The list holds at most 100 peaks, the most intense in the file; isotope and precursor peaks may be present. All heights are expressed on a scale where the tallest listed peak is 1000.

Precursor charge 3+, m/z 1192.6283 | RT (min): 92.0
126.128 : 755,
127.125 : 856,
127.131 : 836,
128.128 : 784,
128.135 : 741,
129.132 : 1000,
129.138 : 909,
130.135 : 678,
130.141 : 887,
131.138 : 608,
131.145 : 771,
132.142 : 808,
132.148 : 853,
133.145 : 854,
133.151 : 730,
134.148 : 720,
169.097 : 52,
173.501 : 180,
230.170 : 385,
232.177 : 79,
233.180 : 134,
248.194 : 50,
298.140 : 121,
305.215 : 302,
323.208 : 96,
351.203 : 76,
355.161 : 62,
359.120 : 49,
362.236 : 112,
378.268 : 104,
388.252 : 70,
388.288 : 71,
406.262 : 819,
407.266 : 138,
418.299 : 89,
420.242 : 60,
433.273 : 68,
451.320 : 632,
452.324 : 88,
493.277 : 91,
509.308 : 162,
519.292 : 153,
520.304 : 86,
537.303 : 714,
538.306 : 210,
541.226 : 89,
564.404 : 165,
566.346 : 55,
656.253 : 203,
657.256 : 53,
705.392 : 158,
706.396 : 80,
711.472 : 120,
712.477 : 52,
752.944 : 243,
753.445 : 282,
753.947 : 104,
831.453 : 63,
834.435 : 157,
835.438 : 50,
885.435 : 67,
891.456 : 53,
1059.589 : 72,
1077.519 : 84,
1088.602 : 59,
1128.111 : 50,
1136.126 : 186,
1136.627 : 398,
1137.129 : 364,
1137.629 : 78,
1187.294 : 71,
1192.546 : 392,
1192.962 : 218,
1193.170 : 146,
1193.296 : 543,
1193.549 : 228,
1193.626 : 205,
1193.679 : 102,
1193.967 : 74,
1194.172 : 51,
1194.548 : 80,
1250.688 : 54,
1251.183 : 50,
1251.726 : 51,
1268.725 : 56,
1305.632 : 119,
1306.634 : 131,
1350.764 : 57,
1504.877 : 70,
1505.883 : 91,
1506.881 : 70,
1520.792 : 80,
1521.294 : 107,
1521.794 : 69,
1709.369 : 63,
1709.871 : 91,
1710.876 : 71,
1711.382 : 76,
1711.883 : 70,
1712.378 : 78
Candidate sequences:
1) [+304.2071]-TMPAEGADDIPGPVTWEPRPENSIFLK[+304.2071] (very strong, 99%)
Matched intensity: 79%
Bonds covered: 12 of 26
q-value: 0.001
Stretches of unproven order: P3-A4, A7-D8, D9-I10, P11-E17, P18-R19, P20-I24
Matched peaks:
- 126.128: reporter
- 127.125: reporter
- 127.131: reporter
- 128.128: reporter
- 128.135: reporter
- 129.132: reporter
- 129.138: reporter
- 130.135: reporter
- 130.141: reporter
- 131.138: reporter
- 131.145: reporter
- 132.142: reporter
- 132.148: reporter
- 133.145: reporter
- 133.151: reporter
- 134.148: reporter
- 169.097: internal-PA
- 298.140: internal-PAE
- 305.215: tag ion
- 351.203: internal-PGPV
- 355.161: internal-PAEG
- 359.120: internal-GADD
- 378.268: a1
- 406.262: b1
- 407.266: b1 isotope
- 451.320: y1
- 452.324: y1 isotope
- 509.308: a2
- 519.292: b2-H2O
- 537.303: b2
- 538.306: b2 isotope
- 541.226: internal-PAEGAD
- 564.404: y2
- 705.392: b4
- 706.396: b4 isotope
- 711.472: y3
- 712.477: y3 isotope
- 752.944: y10++
- 753.445: y10++ isotope
- 753.947: y10++ 2nd isotope
- 834.435: b5
- 835.438: b5 isotope
- 891.456: b6
- 1077.519: b8
- 1136.126: y17++
- 1136.627: y17++ isotope
- 1137.129: y17++ 2nd isotope
- 1137.629: y17++ 3rd isotope
- 1251.726: y8
- 1305.632: b10
- 1306.634: b10 isotope
- 1504.877: y10
- 1505.883: y10 isotope
- 1506.881: y10 2nd isotope

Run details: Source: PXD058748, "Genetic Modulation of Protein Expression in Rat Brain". The sample is from Rattus norvegicus. Sample conditions: material: whole brain. Digestion of the proteins employed trypsin. MS/MS on Orbitrap Fusion, fragmentation by HCD.